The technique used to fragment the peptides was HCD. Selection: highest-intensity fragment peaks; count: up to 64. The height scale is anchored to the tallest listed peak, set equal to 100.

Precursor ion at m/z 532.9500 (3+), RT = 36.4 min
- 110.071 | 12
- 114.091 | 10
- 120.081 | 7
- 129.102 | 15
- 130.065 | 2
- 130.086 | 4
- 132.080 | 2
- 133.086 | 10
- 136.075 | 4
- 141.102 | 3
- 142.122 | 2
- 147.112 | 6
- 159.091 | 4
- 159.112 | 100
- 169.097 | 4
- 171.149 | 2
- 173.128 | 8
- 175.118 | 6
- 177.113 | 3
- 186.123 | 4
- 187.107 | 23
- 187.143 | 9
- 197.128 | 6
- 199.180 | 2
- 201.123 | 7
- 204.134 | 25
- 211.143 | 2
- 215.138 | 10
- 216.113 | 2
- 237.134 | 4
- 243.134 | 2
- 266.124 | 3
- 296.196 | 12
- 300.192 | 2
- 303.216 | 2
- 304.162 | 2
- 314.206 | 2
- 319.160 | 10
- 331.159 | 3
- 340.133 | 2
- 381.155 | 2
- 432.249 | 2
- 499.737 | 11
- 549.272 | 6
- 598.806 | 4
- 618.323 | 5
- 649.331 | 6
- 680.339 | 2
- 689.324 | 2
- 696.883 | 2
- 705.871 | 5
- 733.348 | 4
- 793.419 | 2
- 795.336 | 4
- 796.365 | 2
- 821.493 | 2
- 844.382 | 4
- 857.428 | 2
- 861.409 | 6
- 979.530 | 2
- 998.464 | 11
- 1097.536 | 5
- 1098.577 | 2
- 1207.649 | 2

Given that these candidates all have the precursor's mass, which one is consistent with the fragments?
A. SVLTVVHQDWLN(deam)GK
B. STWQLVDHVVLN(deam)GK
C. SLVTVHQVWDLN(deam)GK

Select A (SVLTVVHQDWLN(deam)GK). Looking at matched b and y ions, we get 16 for A, 4 for B and 11 for C.

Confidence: 99%
Identified fragments:
ion	m/z
H immonium	110.071
y1-18	129.102
y1-17	130.086
y1	147.112
W immonium	159.091
a2	159.112
b2-18	169.097
internal TV-28	173.128
y2-18	186.123
b2	187.107
internal LT-28	187.143
internal LT-18	197.128
internal TV	201.123
y2	204.134
internal LT	215.138
internal VH	237.134
internal HQ	266.124
internal VLT-18	296.196
b3	300.192
internal VLT	314.206
y3	319.160
y4	432.249
y8^2	499.737
y9^2	549.272
y10^2	598.806
y5	618.323
y11^2	649.331
y12^2	705.871
y6	733.348
y7-17	844.382
y7	861.409
y8	998.464
y9	1097.536